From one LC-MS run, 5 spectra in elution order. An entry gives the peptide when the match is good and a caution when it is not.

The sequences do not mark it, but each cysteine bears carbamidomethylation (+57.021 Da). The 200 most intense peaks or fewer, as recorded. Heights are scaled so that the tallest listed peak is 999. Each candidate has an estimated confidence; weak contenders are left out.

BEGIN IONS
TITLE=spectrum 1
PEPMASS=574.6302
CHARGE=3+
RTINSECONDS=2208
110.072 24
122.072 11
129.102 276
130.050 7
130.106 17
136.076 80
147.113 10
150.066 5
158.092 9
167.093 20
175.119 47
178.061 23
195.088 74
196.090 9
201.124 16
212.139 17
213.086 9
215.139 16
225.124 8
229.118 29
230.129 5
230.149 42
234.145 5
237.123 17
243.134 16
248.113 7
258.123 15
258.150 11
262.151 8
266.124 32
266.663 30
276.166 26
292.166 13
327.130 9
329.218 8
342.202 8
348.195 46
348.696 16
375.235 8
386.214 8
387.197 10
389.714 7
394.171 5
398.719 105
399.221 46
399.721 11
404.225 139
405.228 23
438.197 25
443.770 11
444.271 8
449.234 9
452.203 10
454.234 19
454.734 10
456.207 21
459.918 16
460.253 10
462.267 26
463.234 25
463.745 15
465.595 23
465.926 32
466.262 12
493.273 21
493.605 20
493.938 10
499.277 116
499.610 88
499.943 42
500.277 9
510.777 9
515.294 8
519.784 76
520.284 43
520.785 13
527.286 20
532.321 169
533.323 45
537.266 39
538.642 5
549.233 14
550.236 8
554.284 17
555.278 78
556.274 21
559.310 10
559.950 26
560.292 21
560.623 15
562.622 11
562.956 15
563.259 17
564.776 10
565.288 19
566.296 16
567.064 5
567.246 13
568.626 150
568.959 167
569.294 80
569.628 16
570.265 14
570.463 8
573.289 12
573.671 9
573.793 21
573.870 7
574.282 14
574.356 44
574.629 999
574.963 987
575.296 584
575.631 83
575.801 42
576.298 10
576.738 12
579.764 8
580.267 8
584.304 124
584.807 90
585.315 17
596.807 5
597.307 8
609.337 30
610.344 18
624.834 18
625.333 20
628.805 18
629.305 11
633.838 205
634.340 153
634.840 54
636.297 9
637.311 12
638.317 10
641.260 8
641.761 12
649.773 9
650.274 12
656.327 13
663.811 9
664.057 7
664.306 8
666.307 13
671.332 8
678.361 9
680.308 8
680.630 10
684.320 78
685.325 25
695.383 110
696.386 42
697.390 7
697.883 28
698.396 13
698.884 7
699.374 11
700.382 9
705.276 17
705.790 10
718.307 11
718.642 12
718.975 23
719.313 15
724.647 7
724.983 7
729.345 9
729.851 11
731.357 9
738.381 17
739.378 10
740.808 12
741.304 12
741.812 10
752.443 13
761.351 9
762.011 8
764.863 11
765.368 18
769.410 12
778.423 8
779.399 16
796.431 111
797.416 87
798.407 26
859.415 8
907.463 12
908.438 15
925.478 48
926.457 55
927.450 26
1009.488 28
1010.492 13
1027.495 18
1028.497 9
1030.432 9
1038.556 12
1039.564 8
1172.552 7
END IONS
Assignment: (pyro)-QDTKVELETYKQTR, 99%
Theoretical neutral mass: 1720.8632 Da
Precursor mass error: +3.2 ppm
Matched intensity: 75%
Peaks accounted for:
- 136.076: immonium Y
- 158.092: y1-NH3+
- 175.119: y1+
- 201.124: VE-CO internal
- 212.139: TK-H2O internal
- 215.139: EL-CO internal
- 225.124: EL-H2O internal
- 229.118: VE internal
- 230.149: TK internal
- 243.134: EL internal
- 258.150: y4-NH3++
- 266.663: y4++
- 276.166: y2+
- 292.166: YK internal
- 329.218: TKV internal
- 342.202: VEL internal
- 348.195: y5++
- 348.696: y5++ isotope
- 386.214: y3-H2O+
- 387.197: y3-NH3+
- 389.714: y6-H2O++
- 398.719: y6++
- 399.221: y6++ isotope
- 399.721: y6++ 2nd isotope
- 404.225: y3+
- 405.228: y3+ isotope
- 438.197: b4-H2O+
- 454.234: y7-H2O++
- 454.734: y7-H2O++ isotope
- 456.207: b4+
- 465.595: y11+++
- 465.926: y11+++ isotope
- 466.262: y11+++ 2nd isotope
- 499.277: y12+++
- 499.610: y12+++ isotope
- 499.943: y12+++ 2nd isotope
- 500.277: y12+++ 3rd isotope
- 510.777: y8-H2O++
- 515.294: y4-NH3+
- 519.784: y8++
- 520.284: y8++ isotope
- 520.785: y8++ 2nd isotope
- 527.286: a5+
- 532.321: y4+
- 533.323: y4+ isotope
- 537.266: b5-H2O+
- 555.278: b5+
- 568.626: prec-H2O+++
- 568.959: prec-H2O+++ isotope
- 569.294: prec-H2O+++ 2nd isotope
- 569.628: prec-H2O+++ 3rd isotope
- 574.629: prec+++
- 574.963: prec+++ isotope
- 575.296: prec+++ 2nd isotope
- 575.631: prec+++ 3rd isotope
- 584.304: y9++
- 584.807: y9++ isotope
- 624.834: y10-H2O++
- 625.333: y10-H2O++ isotope
- 633.838: y10++
- 634.340: y10++ isotope
- 634.840: y10++ 2nd isotope
- 656.327: a6+
- 666.307: b6-H2O+
- 678.361: y5-NH3+
- 684.320: b6+
- 685.325: b6+ isotope
- 695.383: y5+
- 696.386: y5+ isotope
- 697.390: y5+ 2nd isotope
- 697.883: y11++
- 778.423: y6-H2O+
- 779.399: b7-H2O+
- 796.431: y6+
- 907.463: y7-H2O+
- 908.438: b8-H2O+
- 925.478: y7+
- 1009.488: b9-H2O+
- 1010.492: b9-H2O+ isotope
- 1027.495: b9+
- 1028.497: b9+ isotope
- 1038.556: y8+
- 1039.564: y8+ isotope
- 1172.552: b10-H2O+

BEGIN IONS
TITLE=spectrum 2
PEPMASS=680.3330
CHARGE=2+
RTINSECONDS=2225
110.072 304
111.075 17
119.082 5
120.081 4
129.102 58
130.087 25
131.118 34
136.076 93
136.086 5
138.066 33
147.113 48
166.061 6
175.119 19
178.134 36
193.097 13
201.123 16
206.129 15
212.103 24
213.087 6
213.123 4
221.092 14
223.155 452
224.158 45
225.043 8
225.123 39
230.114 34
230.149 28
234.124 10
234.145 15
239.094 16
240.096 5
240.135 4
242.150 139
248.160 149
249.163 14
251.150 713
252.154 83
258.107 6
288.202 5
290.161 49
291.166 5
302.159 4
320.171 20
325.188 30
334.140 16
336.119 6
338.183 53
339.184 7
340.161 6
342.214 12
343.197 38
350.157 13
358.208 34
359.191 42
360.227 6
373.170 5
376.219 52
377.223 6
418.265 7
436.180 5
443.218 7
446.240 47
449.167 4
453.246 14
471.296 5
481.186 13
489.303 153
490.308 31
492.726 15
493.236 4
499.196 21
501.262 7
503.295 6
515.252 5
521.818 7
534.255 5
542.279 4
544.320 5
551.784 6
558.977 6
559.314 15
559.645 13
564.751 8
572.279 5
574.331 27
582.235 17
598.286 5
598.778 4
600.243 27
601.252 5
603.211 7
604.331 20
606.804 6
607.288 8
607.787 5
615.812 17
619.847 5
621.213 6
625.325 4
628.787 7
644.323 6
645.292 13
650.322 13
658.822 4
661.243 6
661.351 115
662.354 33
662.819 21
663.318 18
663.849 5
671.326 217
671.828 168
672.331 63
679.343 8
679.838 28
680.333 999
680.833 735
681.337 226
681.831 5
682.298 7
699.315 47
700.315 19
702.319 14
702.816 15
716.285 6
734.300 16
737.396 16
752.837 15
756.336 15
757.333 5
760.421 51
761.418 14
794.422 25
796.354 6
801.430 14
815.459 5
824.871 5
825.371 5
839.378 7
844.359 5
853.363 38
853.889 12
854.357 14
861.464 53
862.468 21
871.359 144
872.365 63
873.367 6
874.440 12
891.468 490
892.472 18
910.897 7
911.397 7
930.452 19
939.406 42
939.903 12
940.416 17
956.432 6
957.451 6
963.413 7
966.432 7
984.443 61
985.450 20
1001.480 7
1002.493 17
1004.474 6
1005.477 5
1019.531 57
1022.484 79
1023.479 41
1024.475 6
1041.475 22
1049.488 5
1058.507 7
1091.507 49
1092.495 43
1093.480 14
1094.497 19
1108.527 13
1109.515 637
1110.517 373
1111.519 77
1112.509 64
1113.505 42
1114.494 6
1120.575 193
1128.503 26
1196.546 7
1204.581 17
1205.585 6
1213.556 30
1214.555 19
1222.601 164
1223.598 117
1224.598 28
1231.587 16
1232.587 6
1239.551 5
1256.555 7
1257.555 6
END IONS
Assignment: HLSCTVGDLQ(deam)TK, 45% or HLSCTVGDLQTK as its M+1 isotope, 40%
Peaks accounted for under the best match:
- 110.072: immonium H
- 111.075: immonium H isotope
- 129.102: y1-H2O+
- 130.087: y1-NH3+
- 147.113: y1+
- 201.123: LS internal
- 223.155: a2+
- 224.158: a2+ isotope
- 230.149: y2-H2O+
- 248.160: y2+
- 249.163: y2+ isotope
- 251.150: b2+
- 252.154: b2+ isotope
- 320.171: b3-H2O+
- 338.183: b3+
- 339.184: b3+ isotope
- 359.191: y3-H2O+
- 373.170: TVGD internal
- 607.288: b11++
- 607.787: b11++ isotope
- 644.323: y6-H2O+
- 671.326: prec-H2O++
- 671.828: prec-H2O++ isotope
- 672.331: prec-H2O++ 2nd isotope
- 680.333: prec++
- 680.833: prec++ isotope
- 681.337: prec++ 2nd isotope
- 1004.474: y9-H2O+
- 1005.477: y9-H2O+ isotope
- 1022.484: y9+
- 1091.507: y10-H2O+
- 1092.495: y10-NH3+
- 1094.497: b10-H2O+
- 1109.515: y10+
- 1110.517: y10+ isotope
- 1111.519: y10+ 2nd isotope
- 1204.581: y11-H2O+
- 1205.585: y11-H2O+ isotope
- 1213.556: b11+
- 1214.555: b11+ isotope
- 1222.601: y11+
- 1223.598: y11+ isotope
- 1224.598: y11+ 2nd isotope

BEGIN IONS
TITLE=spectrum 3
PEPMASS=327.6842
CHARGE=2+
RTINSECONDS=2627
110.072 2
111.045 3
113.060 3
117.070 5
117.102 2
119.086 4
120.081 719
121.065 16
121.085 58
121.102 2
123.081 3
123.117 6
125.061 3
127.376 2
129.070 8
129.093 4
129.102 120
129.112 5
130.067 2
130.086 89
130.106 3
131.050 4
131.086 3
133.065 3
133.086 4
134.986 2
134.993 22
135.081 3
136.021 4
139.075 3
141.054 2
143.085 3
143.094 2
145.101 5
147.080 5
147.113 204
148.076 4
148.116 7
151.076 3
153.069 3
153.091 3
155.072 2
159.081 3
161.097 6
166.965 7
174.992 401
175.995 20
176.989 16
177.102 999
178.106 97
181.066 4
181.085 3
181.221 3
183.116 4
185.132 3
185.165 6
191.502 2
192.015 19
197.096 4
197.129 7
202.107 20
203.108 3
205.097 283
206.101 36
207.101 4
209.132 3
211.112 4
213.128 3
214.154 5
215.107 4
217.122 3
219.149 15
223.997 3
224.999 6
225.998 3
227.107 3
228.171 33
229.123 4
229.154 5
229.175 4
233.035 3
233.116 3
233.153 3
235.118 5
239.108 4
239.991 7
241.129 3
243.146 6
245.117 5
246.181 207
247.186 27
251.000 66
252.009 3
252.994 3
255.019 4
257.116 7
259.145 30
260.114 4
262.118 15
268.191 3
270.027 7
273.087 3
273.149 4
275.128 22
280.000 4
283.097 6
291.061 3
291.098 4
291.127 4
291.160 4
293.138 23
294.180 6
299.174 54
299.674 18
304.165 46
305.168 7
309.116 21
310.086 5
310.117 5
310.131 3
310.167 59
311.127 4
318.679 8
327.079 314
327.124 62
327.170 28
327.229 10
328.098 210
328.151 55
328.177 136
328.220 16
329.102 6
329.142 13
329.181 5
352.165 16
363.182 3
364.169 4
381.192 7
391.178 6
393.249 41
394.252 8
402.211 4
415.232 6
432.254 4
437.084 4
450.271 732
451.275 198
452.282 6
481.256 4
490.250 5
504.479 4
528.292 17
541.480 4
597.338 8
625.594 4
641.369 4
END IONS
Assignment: GFGFVK, 99%
Theoretical neutral mass: 653.3537 Da
Precursor mass error: +0.2 ppm
Matched intensity: 67%
Peaks accounted for:
- 120.081: immonium F
- 121.085: immonium F isotope
- 129.102: y1-H2O+
- 130.086: y1-NH3+
- 147.113: y1+
- 148.116: y1+ isotope
- 177.102: a2+
- 178.106: a2+ isotope
- 205.097: b2+
- 206.101: b2+ isotope
- 228.171: y2-H2O+
- 229.154: y2-NH3+
- 229.175: y2-H2O+ isotope
- 246.181: y2+
- 247.186: y2+ isotope
- 262.118: b3+
- 299.174: y5++
- 299.674: y5++ isotope
- 304.165: GFV internal
- 305.168: GFV internal isotope
- 318.679: prec-H2O++
- 352.165: FGF internal
- 391.178: b4-H2O+
- 393.249: y3+
- 394.252: y3+ isotope
- 450.271: y4+
- 451.275: y4+ isotope
- 452.282: y4+ 2nd isotope
- 490.250: b5-H2O+
- 597.338: y5+

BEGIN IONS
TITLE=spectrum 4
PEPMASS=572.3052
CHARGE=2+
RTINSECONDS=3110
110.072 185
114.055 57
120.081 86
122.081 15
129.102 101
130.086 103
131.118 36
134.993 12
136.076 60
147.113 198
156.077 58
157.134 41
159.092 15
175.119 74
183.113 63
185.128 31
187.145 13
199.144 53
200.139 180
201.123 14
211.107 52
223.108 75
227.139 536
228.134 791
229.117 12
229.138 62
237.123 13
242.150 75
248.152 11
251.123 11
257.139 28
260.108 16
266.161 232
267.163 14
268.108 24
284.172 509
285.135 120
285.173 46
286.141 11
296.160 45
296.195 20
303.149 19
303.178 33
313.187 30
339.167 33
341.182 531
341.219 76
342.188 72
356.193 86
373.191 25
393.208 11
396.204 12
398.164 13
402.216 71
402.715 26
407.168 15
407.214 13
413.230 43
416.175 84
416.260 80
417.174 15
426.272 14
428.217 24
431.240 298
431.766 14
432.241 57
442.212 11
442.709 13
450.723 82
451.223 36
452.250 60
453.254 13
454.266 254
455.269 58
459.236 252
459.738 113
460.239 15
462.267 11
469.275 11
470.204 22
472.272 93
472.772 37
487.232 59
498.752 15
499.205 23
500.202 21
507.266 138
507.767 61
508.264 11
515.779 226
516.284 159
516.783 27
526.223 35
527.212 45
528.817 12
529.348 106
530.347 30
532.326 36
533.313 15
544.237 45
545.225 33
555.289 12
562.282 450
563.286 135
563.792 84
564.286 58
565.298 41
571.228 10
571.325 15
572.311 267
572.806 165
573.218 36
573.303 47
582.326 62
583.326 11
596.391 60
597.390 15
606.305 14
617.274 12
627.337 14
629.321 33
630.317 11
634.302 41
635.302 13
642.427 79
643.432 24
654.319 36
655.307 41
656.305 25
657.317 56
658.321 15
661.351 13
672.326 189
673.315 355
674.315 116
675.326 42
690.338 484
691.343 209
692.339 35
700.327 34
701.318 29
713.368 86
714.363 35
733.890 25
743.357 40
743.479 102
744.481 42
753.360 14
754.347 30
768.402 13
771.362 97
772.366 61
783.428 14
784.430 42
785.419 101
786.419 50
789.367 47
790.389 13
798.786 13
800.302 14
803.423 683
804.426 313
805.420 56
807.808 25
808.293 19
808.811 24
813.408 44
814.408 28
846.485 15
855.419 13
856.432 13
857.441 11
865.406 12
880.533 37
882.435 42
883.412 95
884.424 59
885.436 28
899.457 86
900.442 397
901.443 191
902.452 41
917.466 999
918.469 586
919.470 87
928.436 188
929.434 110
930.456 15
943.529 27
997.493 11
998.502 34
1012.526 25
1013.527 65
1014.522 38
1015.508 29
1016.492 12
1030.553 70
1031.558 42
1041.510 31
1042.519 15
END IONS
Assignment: (ac)-AINLQMFHK, 99%
Theoretical neutral mass: 1142.5907 Da
Precursor mass error: +4.5 ppm
Matched intensity: 71%
Peaks accounted for:
- 110.072: immonium H
- 114.055: b1+
- 120.081: immonium F
- 129.102: y1-H2O+
- 130.086: y1-NH3+
- 147.113: y1+
- 199.144: a2+
- 200.139: IN-CO internal
- 227.139: b2+
- 228.134: IN internal
- 229.138: IN internal isotope
- 242.150: LQ internal
- 257.139: FH-CO internal
- 260.108: QM internal
- 266.161: y2-H2O+
- 267.163: y2-H2O+ isotope
- 284.172: y2+
- 285.135: FH internal
- 285.173: y2+ isotope
- 286.141: FH internal isotope
- 313.187: a3+
- 341.182: b3+
- 341.219: INL internal
- 342.188: b3+ isotope
- 356.193: NLQ internal
- 373.191: LQM internal
- 402.216: y6++
- 402.715: y6++ isotope
- 413.230: y3-H2O+
- 416.175: MFH internal
- 417.174: MFH internal isotope
- 426.272: a4+
- 431.240: y3+
- 432.241: y3+ isotope
- 450.723: y7-NH3++
- 451.223: y7-NH3++ isotope
- 454.266: b4+
- 455.269: b4+ isotope
- 459.236: y7++
- 459.738: y7++ isotope
- 460.239: y7++ 2nd isotope
- 469.275: INLQ internal
- 487.232: NLQM internal
- 507.266: y8-NH3++
- 507.767: y8-NH3++ isotope
- 515.779: y8++
- 516.284: y8++ isotope
- 516.783: y8++ 2nd isotope
- 544.237: QMFH internal
- 562.282: y4+
- 563.286: y4+ isotope
- 564.286: y4+ 2nd isotope
- 565.298: b5-NH3+
- 582.326: b5+
- 583.326: b5+ isotope
- 673.315: y5-NH3+
- 674.315: y5-NH3+ isotope
- 690.338: y5+
- 691.343: y5+ isotope
- 713.368: b6+
- 803.423: y6+
- 804.426: y6+ isotope
- 900.442: y7-NH3+
- 901.443: y7-NH3+ isotope
- 902.452: y7-NH3+ 2nd isotope
- 917.466: y7+
- 918.469: y7+ isotope
- 919.470: y7+ 2nd isotope
- 997.493: b8+
- 1013.527: y8-NH3+
- 1014.522: y8-NH3+ isotope
- 1030.553: y8+
- 1031.558: y8+ isotope

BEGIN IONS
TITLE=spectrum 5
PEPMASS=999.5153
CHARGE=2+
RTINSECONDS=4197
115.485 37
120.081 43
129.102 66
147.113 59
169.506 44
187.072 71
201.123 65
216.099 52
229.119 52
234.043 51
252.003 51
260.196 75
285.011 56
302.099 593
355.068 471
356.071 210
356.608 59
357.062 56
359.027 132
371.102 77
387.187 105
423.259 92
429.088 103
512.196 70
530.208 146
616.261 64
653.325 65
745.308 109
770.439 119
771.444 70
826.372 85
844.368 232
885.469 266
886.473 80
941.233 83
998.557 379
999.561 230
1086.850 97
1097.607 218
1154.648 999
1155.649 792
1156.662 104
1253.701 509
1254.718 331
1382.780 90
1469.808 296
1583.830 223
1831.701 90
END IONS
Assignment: GEDLDSQVGVIDFSLYLK, 90%
Theoretical neutral mass: 1996.9993 Da
Precursor mass error: +8.4 ppm
Matched intensity: 62%
Peaks accounted for:
- 120.081: immonium F
- 129.102: y1-H2O+
- 147.113: y1+
- 187.072: b2+
- 201.123: SL internal
- 216.099: SQ internal
- 229.119: DL internal
- 260.196: y2+
- 302.099: b3+
- 423.259: y3+
- 512.196: b5-H2O+
- 530.208: b5+
- 745.308: b7+
- 770.439: y6+
- 771.444: y6+ isotope
- 826.372: b8-H2O+
- 844.368: b8+
- 885.469: y7+
- 886.473: y7+ isotope
- 1097.607: y9+
- 1154.648: y10+
- 1155.649: y10+ isotope
- 1156.662: y10+ 2nd isotope
- 1253.701: y11+
- 1583.830: y14+

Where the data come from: Species of origin: Homo sapiens. Digest: trypsin. The peptide ions were fragmented by HCD.